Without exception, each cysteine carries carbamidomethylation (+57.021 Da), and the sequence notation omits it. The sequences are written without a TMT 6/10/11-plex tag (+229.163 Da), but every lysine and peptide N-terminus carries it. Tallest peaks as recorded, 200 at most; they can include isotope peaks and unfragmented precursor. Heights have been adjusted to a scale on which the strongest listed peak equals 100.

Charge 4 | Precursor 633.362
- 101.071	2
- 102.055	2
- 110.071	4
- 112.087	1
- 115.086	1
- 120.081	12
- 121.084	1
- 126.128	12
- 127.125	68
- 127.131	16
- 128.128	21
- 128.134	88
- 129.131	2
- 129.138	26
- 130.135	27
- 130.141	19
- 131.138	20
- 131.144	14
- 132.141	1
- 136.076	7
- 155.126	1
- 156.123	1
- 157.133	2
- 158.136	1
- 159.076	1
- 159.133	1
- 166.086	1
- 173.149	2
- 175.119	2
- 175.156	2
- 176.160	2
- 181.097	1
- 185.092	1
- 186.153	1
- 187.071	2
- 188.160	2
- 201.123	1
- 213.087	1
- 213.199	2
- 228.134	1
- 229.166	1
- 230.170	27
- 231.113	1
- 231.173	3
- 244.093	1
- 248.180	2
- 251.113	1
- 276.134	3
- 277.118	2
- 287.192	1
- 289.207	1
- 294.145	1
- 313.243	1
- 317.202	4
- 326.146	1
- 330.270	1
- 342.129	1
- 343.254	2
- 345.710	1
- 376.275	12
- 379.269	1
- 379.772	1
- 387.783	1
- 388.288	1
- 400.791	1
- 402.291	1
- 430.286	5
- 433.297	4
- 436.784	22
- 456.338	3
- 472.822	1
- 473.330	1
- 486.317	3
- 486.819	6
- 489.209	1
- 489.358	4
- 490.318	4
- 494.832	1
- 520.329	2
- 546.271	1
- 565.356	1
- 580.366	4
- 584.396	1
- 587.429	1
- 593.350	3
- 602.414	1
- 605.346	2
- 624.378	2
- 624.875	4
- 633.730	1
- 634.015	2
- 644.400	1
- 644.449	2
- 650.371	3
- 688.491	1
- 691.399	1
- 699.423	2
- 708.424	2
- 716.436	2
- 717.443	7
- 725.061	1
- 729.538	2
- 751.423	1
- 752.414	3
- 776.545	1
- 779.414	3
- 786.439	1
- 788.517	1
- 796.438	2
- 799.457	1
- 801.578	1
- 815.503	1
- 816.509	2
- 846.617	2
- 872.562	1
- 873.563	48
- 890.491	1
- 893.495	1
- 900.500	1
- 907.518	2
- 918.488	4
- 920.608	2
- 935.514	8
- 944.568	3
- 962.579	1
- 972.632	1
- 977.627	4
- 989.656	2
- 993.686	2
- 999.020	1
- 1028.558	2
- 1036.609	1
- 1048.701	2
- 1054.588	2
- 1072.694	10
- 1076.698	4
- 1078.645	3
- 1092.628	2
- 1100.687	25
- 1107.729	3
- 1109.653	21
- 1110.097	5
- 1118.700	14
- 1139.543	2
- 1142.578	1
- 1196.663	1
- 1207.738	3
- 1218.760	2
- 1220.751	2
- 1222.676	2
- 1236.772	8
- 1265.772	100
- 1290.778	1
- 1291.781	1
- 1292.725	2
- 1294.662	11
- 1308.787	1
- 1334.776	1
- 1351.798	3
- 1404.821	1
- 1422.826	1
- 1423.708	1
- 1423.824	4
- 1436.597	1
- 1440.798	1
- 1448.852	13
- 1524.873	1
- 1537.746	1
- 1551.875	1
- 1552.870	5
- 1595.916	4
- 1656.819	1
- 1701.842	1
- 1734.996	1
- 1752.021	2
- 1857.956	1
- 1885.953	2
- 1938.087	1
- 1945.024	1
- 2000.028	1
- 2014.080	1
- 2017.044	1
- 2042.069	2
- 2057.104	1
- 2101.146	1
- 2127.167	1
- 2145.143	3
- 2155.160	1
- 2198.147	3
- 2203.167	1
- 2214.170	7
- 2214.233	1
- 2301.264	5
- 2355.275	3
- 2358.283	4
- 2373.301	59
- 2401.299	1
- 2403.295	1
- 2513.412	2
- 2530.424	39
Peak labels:
ion	m/z
imm. E	102.06
imm. R-NH3	112.09
imm. F	120.08
imm. F isotope	121.08
reporter	126.13
reporter	127.13
reporter	127.13
reporter	128.13
reporter	128.13
reporter	129.13
reporter	129.14
reporter	130.14
reporter	130.14
reporter	131.14
reporter	131.14
reporter isotope	132.14
imm. Y	136.08
cleaved tag	230.17
cleaved tag isotope	231.17
a1	289.21
b1	317.20
y1	376.28
a2	402.29
b2	430.29
y2	489.36
a3	565.36
b3	593.35
b4	650.37
a5	751.42
b5	779.41
y3	846.62
a6	907.52
b6-NH3	918.49
b6	935.51
y4	993.69
y5	1107.73
y6-H2O	1218.76
y6	1236.77
b9	1294.66
y7-NH3	1334.78
y7	1351.80
b10	1423.71
y8	1448.85
b11	1537.75
y9	1595.92
y10-NH3	1735.00
y10	1752.02
y12	1938.09
a13	2014.08
b13	2042.07
y13	2101.15
a14	2127.17
b14	2155.16
y14	2214.23
parent	2530.42
Proposed peptide: SIYGERFPDENFKLK
Match probability: 0.99
Modifications: only the fixed ones
Elemental formula: C109[13C]12H187N24[15N]3O31
Share of listed intensity explained: 49%
Source protein: Peptidyl-prolyl cis-trans isomerase B (PPIB, P23284)
Residues: 117-131
Species: Homo sapiens

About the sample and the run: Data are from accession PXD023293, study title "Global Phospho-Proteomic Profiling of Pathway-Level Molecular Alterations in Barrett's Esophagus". Sample: Homo sapiens. The sample: material: esophageal biopsy; multiplexed: Barrett's esophagus, paired adjacent normal and non-Barrett's control biopsies. The digesting enzyme was trypsin. Instrument for these spectra: Q Exactive HF-X. Multiply charged fragments may be listed at their singly charged m/z, since the data were charge-deconvoluted.